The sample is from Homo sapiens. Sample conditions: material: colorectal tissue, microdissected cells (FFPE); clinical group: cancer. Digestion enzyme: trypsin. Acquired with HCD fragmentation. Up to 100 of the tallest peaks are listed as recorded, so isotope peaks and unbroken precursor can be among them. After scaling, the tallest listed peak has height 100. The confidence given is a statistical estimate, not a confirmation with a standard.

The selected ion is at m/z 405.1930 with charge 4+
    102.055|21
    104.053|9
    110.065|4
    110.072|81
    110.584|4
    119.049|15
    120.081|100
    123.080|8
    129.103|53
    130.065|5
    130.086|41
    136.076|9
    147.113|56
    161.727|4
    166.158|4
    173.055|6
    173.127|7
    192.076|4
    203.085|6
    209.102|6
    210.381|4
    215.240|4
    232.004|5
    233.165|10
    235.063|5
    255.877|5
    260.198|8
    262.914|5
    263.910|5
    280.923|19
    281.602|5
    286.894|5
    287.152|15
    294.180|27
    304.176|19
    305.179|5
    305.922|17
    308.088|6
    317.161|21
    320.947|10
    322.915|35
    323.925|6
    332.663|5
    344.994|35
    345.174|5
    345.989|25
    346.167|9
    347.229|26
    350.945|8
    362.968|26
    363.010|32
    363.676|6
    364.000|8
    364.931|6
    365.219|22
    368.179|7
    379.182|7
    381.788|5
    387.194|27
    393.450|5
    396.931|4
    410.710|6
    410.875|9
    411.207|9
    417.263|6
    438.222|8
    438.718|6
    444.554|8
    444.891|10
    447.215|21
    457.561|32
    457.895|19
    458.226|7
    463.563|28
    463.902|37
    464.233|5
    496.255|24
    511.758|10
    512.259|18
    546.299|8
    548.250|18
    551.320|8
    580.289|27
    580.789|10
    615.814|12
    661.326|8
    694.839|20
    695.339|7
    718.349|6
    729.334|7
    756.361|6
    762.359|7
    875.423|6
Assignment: NN[Deamidated]GTAHFLEHMAFK [probable, 85%] or N[Deamidated]NGTAHFLEHMAFK [unlikely, 10%]
These differ only in where the modification sits.
Modified residues: deamidation on N2 | Calculated mass: 1616.7406 Da | Precursor error: +1.4 ppm | Backbone bonds with an ion: 12 of 13 | From protein: Mitochondrial-processing peptidase subunit beta (PMPCB, O75439) | Taxon: Homo sapiens | Measured neutral mass: 1616.743 Da
Marked peaks for the first candidate: y1 = 147.113; y2 = 294.180; y3 = 365.219; y4 = 496.255; y5(2+) = 317.161; y6 = 762.359; y7(2+) = 438.222; y8(2+) = 511.758; y9(2+) = 580.289; y9(3+) = 387.194; y10(2+) = 615.814; y10(3+) = 410.875; y11(3+) = 444.554; y12(2+) = 694.839; y12(3+) = 463.563; y1-H2O = 129.103; y1-NH3 = 130.086; internal-N[Deamidated]G = 173.055; internal-MA = 203.085; internal-AH = 209.102; imm(E) = 102.055; imm(M) = 104.053; imm(H) = 110.072; imm(F) = 120.081; y10(3+)+i = 411.207; y11(3+)+i = 444.891; y12(3+)+i = 463.902; y12(3+)+2i = 464.233; y9(2+)+i = 580.789; y12(2+)+i = 695.339